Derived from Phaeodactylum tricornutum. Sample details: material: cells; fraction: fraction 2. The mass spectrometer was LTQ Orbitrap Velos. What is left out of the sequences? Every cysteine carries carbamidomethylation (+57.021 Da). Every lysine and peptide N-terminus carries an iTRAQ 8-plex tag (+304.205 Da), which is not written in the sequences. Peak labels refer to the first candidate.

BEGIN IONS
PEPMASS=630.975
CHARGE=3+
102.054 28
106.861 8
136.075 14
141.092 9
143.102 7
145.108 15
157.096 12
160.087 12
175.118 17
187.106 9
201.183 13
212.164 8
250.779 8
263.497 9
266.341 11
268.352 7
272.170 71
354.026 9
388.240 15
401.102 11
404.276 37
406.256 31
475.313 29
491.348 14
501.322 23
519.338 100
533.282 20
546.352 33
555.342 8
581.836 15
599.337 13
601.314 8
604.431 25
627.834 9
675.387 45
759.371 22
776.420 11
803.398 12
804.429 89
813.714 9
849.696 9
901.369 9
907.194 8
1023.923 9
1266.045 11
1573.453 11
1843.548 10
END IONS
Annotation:
175.118 y1
272.170 y2
901.369 y7
404.276 b1
475.313 b2
546.352 b3
675.387 b4
804.429 b5
803.398 y7-H3PO4
102.054 immonium E
136.075 immonium Y
Putative IDs:
1. VAAEEVSPSYTT(ph)PR	favoured
2. VAAEEVSPS(ph)YTTPR	outside chance
3. VAAEEVSPSYT(ph)TPR	outside chance
The site of the modification is ambiguous.
Neutral mass: 1889.903 Da